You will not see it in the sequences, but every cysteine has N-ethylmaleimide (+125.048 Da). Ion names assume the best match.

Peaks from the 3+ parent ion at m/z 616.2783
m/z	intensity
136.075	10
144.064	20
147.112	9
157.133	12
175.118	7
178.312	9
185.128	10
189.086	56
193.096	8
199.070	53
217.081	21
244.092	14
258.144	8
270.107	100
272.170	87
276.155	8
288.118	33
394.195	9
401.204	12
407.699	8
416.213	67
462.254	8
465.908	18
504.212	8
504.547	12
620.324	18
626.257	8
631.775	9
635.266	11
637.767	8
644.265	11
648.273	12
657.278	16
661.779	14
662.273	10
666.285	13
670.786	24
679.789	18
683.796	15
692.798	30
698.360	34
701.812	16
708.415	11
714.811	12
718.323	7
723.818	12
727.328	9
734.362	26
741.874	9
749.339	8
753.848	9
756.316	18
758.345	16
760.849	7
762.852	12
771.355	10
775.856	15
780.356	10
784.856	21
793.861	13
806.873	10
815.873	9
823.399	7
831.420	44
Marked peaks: nothing assigned
Candidates: unknown
Measured neutral mass: 1845.813 Da

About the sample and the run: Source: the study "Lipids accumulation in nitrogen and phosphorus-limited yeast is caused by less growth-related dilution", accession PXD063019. Species listed for the study: Yarrowia lipolytica and Rhodotorula toruloides. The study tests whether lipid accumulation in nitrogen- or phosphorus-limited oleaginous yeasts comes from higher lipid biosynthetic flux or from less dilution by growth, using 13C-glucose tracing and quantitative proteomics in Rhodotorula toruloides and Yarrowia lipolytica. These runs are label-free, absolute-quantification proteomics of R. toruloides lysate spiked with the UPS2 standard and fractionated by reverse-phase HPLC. Sample conditions: strain: IFO0880; material: cells; method: label-free data-dependent acquisition, Orbitrap Fusion Lumos. Digestion enzyme: trypsin. Fragmentation: HCD.